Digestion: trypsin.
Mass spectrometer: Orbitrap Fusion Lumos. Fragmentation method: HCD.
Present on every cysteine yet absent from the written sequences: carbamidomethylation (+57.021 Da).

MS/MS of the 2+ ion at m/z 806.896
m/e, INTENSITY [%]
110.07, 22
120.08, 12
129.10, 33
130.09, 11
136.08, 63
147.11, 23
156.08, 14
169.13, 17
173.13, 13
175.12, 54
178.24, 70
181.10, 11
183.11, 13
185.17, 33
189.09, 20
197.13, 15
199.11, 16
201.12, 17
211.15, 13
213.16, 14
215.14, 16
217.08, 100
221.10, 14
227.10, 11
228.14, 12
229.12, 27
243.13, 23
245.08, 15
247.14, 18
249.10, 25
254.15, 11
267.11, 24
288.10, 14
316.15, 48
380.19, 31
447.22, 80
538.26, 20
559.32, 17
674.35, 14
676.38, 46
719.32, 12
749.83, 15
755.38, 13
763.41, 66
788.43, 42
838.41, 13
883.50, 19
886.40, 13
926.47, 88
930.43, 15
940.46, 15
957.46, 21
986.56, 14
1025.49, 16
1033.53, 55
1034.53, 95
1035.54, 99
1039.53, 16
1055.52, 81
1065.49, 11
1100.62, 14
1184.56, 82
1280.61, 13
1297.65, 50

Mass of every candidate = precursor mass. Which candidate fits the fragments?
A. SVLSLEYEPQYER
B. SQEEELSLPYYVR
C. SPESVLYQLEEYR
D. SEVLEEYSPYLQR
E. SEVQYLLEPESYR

D: SEVLEEYSPYLQR. The matched b and y ions number 1 for A, 1 for B, 1 for C, 9 for D and 5 for E.

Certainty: 0.99
Identified fragments:
- 136.08: immonium Y
- 175.12: y1
- 189.09: a2
- 217.08: b2
- 316.15: b3
- 676.38: y5
- 763.41: y6
- 926.47: y7
- 1055.52: y8
- 1184.56: y9
- 1280.61: y10-NH3
- 1297.65: y10